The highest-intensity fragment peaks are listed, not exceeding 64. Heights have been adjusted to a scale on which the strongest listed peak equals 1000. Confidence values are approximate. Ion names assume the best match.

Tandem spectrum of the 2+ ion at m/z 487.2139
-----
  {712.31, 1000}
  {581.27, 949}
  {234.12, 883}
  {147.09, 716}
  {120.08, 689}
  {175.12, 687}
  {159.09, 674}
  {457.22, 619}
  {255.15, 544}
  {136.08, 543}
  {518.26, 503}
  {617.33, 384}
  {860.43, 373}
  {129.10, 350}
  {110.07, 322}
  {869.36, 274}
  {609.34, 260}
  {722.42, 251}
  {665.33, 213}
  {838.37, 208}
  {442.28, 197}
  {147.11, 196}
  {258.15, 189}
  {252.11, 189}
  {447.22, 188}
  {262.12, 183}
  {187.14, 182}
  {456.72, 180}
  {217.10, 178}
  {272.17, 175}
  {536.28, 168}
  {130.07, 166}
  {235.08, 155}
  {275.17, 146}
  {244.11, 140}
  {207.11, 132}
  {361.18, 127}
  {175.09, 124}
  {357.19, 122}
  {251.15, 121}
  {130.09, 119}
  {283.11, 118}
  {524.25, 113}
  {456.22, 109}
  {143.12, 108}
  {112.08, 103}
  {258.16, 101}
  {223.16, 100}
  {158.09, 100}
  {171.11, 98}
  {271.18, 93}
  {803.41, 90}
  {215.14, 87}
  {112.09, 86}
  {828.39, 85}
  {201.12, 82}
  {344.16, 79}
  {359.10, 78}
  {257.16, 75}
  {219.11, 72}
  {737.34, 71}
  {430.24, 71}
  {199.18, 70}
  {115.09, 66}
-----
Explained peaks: y1 +R = 175.12, y3 +GE = 361.18, y4 +Y = 524.25, y5 +G = 581.27, y6 +M = 712.31, b2 +NF = 262.12, y1-NH3 = 158.09, y3-NH3 = 344.16, b2-H2O = 244.11, a2 = 234.12, Imm-R-NH3 = 112.09, Imm-F = 120.08, Imm-Y = 136.08
Suggested sequence: NFMGYGER
Probability correct: 99%
Mods: none
Monoisotopic mass: 972.4124 Da
Precursor mass error: +0.9 ppm
Cleavages seen: 5 of 7
Protein match: M24 family metallopeptidase (GQ588_08290, A0A857DJI8)
Protein positions: 314-321
Likely interfering peptide: IGWVAGDQK, charge 2, m/z 487.26; its peaks: y1 = 147.11, b2 = 171.11, y2 = 275.17, b3 = 357.19, y4 = 447.22, y5 = 518.26, y6 = 617.33, y7 = 803.41, y8 = 860.43

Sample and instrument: organism=Dehalobacter restrictus. enzyme=trypsin. Instrument: Orbitrap Exploris 480 (fragmentation by HCD).